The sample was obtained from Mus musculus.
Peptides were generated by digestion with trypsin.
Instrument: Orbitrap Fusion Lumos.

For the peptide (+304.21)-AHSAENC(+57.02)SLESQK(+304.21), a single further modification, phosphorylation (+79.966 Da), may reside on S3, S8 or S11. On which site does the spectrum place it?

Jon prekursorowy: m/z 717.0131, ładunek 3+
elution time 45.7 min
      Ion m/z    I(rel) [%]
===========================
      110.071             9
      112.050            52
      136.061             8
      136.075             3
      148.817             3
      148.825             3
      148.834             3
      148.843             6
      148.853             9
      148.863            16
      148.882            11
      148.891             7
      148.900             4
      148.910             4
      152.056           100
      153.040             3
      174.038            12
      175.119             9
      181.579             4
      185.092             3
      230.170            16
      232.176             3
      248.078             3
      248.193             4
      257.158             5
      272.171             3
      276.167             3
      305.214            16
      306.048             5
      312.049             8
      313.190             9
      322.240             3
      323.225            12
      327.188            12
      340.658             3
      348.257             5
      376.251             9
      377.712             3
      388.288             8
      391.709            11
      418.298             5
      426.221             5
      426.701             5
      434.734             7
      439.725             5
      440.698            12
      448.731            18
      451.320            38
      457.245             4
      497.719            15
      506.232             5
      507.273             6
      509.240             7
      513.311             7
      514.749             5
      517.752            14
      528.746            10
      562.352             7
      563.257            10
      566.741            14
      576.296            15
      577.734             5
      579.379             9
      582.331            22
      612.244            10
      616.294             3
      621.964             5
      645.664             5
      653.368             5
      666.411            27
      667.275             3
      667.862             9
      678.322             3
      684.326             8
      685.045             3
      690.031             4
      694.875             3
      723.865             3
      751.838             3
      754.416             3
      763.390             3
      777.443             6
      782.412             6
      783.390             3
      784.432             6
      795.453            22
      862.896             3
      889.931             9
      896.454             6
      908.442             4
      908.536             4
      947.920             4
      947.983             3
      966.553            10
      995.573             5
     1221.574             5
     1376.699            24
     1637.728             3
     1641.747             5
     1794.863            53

Take b5++ at 440.698, b6++ at 497.719 and b7++ at 577.734: this evidence fits S3 and not S8. b6++ at 497.719, y3 at 666.411 and y4 at 795.453: consistent with S3, not with S11. Answer: S3 ((+304.21)-AHS(+79.97)AENC(+57.02)SLESQK(+304.21)).

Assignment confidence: very strong
Fragment matches:
- y1, 451.32
- y3, 666.41
- b3-H3PO4, 582.33
- y4, 795.45
- b6-H3PO4++, 448.73
- tag ion, 305.21
- b6++, 497.72
- b4-H3PO4++, 327.19
- b5++, 440.70
- b5-H3PO4++, 391.71
- b7-H3PO4++, 528.75
- b8-H2O++, 612.24
- b1, 376.25
- imm H, 110.07
- y2, 579.38
- b2, 513.31
- y2-NH3, 562.35
- b5-H3PO4, 782.41
- b6-H3PO4, 896.45
- y4-H2O, 777.44
- a1, 348.26
- b7++, 577.73
- b4-H3PO4, 653.37
- y6, 995.57
- b2++, 257.16
- y5, 908.54
- b3++, 340.66